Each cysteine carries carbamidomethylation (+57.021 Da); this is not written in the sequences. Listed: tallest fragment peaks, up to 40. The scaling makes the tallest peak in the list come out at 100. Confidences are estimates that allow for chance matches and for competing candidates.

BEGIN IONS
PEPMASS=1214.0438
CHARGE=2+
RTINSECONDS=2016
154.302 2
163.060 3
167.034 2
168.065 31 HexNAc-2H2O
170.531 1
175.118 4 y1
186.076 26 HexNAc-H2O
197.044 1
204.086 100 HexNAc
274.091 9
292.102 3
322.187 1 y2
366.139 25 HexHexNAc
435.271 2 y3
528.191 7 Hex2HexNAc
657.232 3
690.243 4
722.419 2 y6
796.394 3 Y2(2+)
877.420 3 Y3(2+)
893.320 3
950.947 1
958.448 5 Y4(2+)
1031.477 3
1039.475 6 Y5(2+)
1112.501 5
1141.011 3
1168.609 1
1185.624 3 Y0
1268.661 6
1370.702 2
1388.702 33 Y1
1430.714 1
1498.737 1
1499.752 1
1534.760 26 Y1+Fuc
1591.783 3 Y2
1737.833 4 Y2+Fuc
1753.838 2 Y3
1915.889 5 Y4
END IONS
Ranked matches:
* SYNVTSVLFR carrying about 1241 Da of N-glycan of unsettled composition (strong, 90%)
Measured neutral mass: 2426.073 Da

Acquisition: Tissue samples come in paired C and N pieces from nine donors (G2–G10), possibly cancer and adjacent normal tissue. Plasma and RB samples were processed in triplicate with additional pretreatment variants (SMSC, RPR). For digestion, trypsin was used. The technique used to fragment the peptides was HCD.